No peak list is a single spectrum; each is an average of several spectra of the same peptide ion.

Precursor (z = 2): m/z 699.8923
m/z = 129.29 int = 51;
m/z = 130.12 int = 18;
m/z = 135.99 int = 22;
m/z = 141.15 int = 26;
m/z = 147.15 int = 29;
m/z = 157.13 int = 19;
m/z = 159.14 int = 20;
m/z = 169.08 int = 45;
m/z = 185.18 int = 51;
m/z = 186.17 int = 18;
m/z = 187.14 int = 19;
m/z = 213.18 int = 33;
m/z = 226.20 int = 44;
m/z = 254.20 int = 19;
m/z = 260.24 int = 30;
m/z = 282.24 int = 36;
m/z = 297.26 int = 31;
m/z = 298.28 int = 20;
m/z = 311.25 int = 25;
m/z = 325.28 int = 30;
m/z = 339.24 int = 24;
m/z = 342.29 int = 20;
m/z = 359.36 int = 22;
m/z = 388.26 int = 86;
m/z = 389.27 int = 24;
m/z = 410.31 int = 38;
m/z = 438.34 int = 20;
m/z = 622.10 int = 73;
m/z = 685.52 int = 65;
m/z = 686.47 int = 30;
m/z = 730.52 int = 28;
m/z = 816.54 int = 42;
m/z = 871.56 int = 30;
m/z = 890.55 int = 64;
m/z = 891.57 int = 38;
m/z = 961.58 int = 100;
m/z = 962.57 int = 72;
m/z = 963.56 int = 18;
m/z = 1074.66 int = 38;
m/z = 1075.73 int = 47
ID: VGPALAC(cam)GNTVVLK, near certain
Modifications: carbamidomethylation on C7
Formula: C61H107N17O18S
Intensity explained: 52%
Peak identities: y1 (147.15) | y2 (260.24) | y3 (359.36) | y7 (730.52) | y8 (890.55) | y9 (961.58) | y10 (1074.66) | y12(2+) (622.10) | b2 (157.13) | b3 (254.20) | b4 (325.28) | b5 (438.34) | y3-NH3 (342.29) | a3 (226.20) | a4 (297.26) | a5 (410.31) | a2 or y1-H2O (129.29) | y8 iso1 (891.57) | y9 iso1 (962.57)

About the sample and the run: The sample was taken from Zea mays. MS/MS fragmentation: HCD. The fragment scans are low resolution (about ±0.5 m/z).